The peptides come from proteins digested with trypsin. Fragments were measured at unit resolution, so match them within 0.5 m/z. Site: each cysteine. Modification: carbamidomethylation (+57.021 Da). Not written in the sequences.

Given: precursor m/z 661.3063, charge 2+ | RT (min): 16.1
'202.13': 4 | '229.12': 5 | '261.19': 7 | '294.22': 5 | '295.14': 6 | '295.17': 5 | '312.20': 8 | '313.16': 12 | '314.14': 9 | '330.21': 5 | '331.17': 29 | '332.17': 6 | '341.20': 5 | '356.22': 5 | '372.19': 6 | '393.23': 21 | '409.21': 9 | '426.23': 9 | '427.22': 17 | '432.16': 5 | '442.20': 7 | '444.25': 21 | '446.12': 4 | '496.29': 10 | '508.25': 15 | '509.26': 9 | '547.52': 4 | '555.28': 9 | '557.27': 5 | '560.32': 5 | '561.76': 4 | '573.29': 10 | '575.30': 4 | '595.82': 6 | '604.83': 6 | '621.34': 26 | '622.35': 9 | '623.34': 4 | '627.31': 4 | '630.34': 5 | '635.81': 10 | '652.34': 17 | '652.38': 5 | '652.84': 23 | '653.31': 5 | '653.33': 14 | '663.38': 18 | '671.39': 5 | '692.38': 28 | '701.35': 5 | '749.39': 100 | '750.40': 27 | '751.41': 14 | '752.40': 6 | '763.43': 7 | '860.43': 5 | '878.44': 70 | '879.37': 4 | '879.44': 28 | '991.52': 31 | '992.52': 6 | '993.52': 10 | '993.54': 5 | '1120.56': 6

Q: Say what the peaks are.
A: 393.23 (y3 +SMR), 508.25 (y4 +D), 621.34 (y5 +L), 692.38 (y6 +A), 749.39 (y7 +G), 878.44 (y8 +E), 991.52 (y9 +L), 496.29 (y9 2+), 1120.56 (y10 +E), 202.13 (b2 +NS), 331.17 (b3 +E), 444.25 (b4 +L), 573.29 (b5 +E), 630.34 (b6 +G), 701.35 (b7 +A), 860.43 (y8-H2O), 313.16 (b3-H2O), 426.23 (b4-H2O), 427.22 (b4-NH3), 555.28 (b5-H2O), 652.34 (precursor-H2O 2+), 622.35 (y5 isotope), 750.40 (y7 isotope), 879.37 (y8 isotope), 992.52 (y9 isotope)

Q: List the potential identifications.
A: NSELEGALDSMR (99%)

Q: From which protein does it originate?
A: Probable mannosyltransferase YUR1 (YUR1, P26725), residues 101 to 112.

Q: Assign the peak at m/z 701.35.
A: At m/z 701.35: b7, corresponding to the first 7 residues (NSELEGA), charge 1+.

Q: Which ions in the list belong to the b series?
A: b2, b3, b4, b5, b6 and b7.